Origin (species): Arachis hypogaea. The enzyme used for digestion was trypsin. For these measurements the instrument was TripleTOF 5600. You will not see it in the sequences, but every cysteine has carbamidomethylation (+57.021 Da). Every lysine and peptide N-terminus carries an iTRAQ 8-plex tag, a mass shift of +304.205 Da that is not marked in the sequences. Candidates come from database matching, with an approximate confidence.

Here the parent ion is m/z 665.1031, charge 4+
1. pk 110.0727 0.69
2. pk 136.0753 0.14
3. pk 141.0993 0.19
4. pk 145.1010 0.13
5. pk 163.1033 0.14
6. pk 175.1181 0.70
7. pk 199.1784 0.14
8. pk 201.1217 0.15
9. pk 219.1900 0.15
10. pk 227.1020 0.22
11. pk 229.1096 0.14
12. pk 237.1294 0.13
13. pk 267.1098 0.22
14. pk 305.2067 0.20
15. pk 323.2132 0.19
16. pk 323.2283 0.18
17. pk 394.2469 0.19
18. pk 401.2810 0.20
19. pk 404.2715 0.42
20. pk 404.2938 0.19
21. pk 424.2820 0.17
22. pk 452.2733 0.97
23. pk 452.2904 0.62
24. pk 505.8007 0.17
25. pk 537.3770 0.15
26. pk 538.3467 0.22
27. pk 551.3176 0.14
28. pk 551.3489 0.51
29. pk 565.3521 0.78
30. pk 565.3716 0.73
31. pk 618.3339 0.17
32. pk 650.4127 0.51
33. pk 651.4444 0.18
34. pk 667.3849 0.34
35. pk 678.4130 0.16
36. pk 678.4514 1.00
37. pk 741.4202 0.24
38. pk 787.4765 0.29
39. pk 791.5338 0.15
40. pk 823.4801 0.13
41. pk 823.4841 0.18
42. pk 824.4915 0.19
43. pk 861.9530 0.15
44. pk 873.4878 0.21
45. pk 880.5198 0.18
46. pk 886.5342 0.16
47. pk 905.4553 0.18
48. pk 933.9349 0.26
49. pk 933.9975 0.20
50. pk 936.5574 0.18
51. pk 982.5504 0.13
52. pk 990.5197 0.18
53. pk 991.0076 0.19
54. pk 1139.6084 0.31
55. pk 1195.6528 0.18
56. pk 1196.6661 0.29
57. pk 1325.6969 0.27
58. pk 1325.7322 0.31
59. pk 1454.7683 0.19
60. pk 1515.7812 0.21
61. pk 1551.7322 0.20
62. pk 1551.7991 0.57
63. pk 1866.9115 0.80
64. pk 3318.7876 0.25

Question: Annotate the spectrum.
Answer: 175.1181 y1 +R | 741.4202 y6 | 505.8007 y8^2 +LR | 1196.6661 y10 +GE | 1325.7322 y11 +E | 1454.7683 y12 +E | 1551.7991 y13 +P | 861.9530 y15^2 +GN | 905.4553 y16^2 +S | 1866.9115 y17 +G | 990.5197 y18^2 +I | 452.2733 b1 +F | 565.3716 b2 +I | 678.4514 b3 +L | 791.5338 b4 +I | 424.2820 a1 | 537.3770 a2

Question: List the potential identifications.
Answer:
* FILIGSGNPEEGELRPQLLDR	very strong

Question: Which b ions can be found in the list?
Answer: b1, b2, b3 and b4.

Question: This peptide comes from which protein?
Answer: Mg-protoporphyrin IX chelatase (Ahy_A03g011472, A0A445DQT9), residues 616 to 636 (other genes whose proteins hold it: 2).

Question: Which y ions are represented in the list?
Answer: y1, y6, y8, y10, y11, y12, y13, y15, y16, y17 and y18.